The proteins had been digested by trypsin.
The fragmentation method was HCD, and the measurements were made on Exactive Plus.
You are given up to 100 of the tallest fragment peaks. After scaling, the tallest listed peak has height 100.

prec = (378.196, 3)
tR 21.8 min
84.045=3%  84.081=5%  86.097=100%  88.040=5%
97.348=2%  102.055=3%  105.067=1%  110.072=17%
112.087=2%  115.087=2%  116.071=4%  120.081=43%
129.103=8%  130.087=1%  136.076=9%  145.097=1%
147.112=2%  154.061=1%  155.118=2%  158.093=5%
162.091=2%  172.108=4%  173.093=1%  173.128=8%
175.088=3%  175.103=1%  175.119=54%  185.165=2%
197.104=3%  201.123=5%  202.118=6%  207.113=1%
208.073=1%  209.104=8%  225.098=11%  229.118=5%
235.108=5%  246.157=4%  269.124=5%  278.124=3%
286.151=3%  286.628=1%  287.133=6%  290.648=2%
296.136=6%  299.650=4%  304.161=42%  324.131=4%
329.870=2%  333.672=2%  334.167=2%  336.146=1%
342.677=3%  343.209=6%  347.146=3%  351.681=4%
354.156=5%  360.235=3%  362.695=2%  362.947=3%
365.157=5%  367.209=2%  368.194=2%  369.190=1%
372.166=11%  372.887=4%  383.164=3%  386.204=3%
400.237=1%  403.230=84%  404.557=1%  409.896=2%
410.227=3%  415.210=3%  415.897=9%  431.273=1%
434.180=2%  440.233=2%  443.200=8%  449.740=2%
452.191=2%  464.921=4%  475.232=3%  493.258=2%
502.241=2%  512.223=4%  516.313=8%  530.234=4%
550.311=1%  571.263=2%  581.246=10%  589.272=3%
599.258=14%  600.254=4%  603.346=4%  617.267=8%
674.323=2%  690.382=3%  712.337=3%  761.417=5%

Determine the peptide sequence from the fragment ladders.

The precursor ion at m/z 378.196 carries charge 3+, so its neutral mass is 1131.566 Da.

y series | from C-terminus | start H2O + H+ (19.018):
y1 175.119: +156.101 = R
y2 304.161: +129.042 = E
y3 403.230: +99.069 = V
y4 516.313: +113.083 = L/I
y5 603.346: +87.033 = S
y6 690.382: +87.036 = S
y7 761.417: +71.035 = A
From the end of the y ladder to the whole peptide (MH+): 371.16 = a gap (residues unknown)

Stepping through the b ions from the N-terminus, beginning from a proton (1.007):
b2 235.108: +234.101 = a gap consistent with A + Y, or F + S, or H + P
b3 372.166: +137.058 = H
b4 443.200: +71.034 = A
b5 530.234: +87.034 = S
b6 617.267: +87.033 = S

Sequence with mass gaps: (234.101 Da)HASSLVER. L stands for leucine or isoleucine, which have the same mass.

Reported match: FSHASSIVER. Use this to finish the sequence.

234.101 = FS (calculated 234.100)
Its calculated mass is 1131.567 Da, and the precursor gives 1131.566.

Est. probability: 0.99
Fragment annotation:
imm. E-H2O 84.045
imm. L/I 86.097
imm. E 102.055
imm. H 110.072
imm. R-NH3 112.087
imm. F 120.081
y1-NH3 158.093
int. SI-CO 173.128
y1 175.119
int. SH-CO 197.104
int. SI 201.123
y3^2 202.118
a2 207.113
int. HA 209.104
int. SH 225.098
int. VE 229.118
b2 235.108
int. SHA-H2O 278.124
y2-H2O 286.151
y2-NH3 287.133
int. SHA 296.136
y2 304.161
b3-H2O 354.156
b3 372.166
int. SHAS 383.164
y3-NH3 386.204
y3 403.230
b8^2 415.210
b4 443.200
y8^2 449.740
y9^2 493.258
a5 502.241
b5-H2O 512.223
y4 516.313
b5 530.234
a6 589.272
b6-H2O 599.258
y5 603.346
b6 617.267
y6 690.382
b7-H2O 712.337
y7 761.417